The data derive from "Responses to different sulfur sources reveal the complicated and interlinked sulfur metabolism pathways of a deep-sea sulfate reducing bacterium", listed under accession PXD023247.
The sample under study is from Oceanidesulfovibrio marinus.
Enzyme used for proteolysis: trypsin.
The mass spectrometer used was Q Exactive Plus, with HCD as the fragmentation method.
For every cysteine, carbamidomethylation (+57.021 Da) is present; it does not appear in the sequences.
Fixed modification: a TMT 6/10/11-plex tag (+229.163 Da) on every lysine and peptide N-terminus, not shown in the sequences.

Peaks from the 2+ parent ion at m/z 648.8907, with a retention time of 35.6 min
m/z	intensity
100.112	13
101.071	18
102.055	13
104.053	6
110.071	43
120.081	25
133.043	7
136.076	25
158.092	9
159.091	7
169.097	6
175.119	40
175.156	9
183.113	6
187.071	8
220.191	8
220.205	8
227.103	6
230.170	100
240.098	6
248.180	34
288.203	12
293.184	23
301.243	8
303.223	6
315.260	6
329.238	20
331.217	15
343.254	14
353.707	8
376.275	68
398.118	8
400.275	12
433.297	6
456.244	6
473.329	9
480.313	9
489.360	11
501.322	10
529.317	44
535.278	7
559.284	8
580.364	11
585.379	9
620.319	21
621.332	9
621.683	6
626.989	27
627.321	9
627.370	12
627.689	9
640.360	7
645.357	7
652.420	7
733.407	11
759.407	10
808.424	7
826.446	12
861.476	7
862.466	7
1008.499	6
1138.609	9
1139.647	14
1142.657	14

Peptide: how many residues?
Peptide length = 7 residues.

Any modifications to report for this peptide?
Nope.

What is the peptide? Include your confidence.
TWAGYLK (90%)

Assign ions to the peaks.
136.076 (imm Y), 159.091 (imm W), 230.170 (whole tag), 303.223 (a1), 331.217 (b1), 376.275 (y1), 489.360 (y2), 645.357 (b4), 652.420 (y3), 808.424 (b5)

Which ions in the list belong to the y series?
y1, y2 and y3.

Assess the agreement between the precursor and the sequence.
Theory gives m/z 648.8895; the error is then +1.9 ppm.